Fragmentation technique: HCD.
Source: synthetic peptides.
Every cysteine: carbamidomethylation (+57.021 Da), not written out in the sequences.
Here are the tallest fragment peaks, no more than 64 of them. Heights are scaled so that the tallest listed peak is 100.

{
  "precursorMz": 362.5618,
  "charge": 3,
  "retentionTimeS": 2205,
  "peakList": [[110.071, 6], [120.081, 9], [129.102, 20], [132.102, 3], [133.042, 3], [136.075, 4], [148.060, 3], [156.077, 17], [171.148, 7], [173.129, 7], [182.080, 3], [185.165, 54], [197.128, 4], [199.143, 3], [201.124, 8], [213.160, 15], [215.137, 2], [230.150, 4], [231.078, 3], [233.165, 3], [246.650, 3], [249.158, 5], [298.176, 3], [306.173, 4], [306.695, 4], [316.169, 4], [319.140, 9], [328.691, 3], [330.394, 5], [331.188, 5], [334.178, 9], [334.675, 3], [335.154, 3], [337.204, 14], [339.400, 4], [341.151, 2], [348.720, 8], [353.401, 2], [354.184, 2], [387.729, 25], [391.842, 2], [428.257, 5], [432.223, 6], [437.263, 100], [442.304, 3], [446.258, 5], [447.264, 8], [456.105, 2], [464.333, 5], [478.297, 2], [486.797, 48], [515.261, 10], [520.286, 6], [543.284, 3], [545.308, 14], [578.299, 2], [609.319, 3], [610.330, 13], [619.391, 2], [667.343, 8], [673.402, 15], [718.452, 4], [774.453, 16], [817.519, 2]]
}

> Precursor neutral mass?
It comes to 1084.664 Da, via (m/z − 1.00728) × 3.

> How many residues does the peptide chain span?
9 residues in total.

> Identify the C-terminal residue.
It is histidine (H).

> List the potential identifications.
#1 LVVTKLIYH, probability 0.99

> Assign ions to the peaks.
156.077 -> y1, 319.140 -> y2, 432.223 -> y3, 545.308 -> y4, 673.402 -> y5, 337.204 -> y5 2+, 774.453 -> y6, 387.729 -> y6 2+, 437.263 -> y7 2+, 486.797 -> y8 2+, 213.160 -> b2, 328.691 -> y5-NH3 2+, 428.257 -> y7-H2O 2+, 185.165 -> a2, 171.148 -> internal-VV-CO, 173.129 -> internal-VT-CO, 199.143 -> internal-VV, 201.124 -> internal-VT, 230.150 -> internal-TK, 442.304 -> internal-VTKL, 110.071 -> imm H, 136.075 -> imm Y

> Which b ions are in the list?
b2.

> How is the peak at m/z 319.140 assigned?
m/z 319.140 corresponds to y2, i.e. the last 2 residues (YH), charge 1+.

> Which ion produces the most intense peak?
m/z 437.263: y7 2+, the last 7 residues (VTKLIYH), charge 2+.

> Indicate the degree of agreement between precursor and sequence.
The m/z should be 362.5621 in theory, so the error is -0.8 ppm.